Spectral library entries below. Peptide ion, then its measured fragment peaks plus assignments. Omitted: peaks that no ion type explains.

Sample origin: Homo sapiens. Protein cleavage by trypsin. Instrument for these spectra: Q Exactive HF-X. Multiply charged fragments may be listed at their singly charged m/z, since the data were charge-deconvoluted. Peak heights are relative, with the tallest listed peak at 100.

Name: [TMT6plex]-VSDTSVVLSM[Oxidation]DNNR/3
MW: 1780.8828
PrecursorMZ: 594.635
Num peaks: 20
175.119 37 y(1)
230.170 95 intact tag
329.239 14 b(1)
403.205 33 y(3)
518.232 16 y(4)
531.299 32 b(3)
601.270 16 y(5)-64
632.345 25 b(4)
688.302 61 y(6)-64
691.385 16 a(5)
701.368 79 b(5)-18
719.378 100 b(5)
752.299 27 y(6)
790.452 21 a(6)
800.439 19 b(6)-18
801.387 52 y(7)-64
818.447 60 b(6)
865.385 11 y(7)
900.456 19 y(8)-64
917.517 21 b(7)
Match probability: 0.99

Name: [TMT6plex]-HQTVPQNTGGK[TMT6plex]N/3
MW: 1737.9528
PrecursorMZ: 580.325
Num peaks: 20
198.124 11 internal PQ-28
226.119 31 internal PQ
230.170 44 intact tag
248.148 10 b(2)^2
340.162 15 internal PQN
367.230 28 b(1)
495.289 27 b(2)
547.340 15 y(3)
578.326 76 b(3)-18
587.337 10 y(4)-17
596.336 100 b(3)
604.363 45 y(4)
667.411 22 a(4)
677.394 18 b(4)-18
695.405 54 b(4)
705.410 18 y(5)
802.426 13 y(6)-17
819.453 25 y(6)
1027.539 18 y(8)-17
1044.564 16 y(8)
Match probability: 0.99

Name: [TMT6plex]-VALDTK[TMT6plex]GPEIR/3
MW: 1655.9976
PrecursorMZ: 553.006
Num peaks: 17
158.092 6 y(1)-17
175.119 36 y(1)
230.170 72 intact tag
271.175 6 y(2)-17
288.203 52 y(2)
301.243 10 a(1)
329.238 12 b(1)
400.276 10 b(2)
513.359 6 b(3)
628.388 26 b(4)
1029.626 40 y(7)
1086.693 15 b(6)
1143.712 19 b(7)
1328.773 14 y(10)
1341.813 24 a(9)
1369.809 36 b(9)
1657.003 100 parent
Match probability: 0.99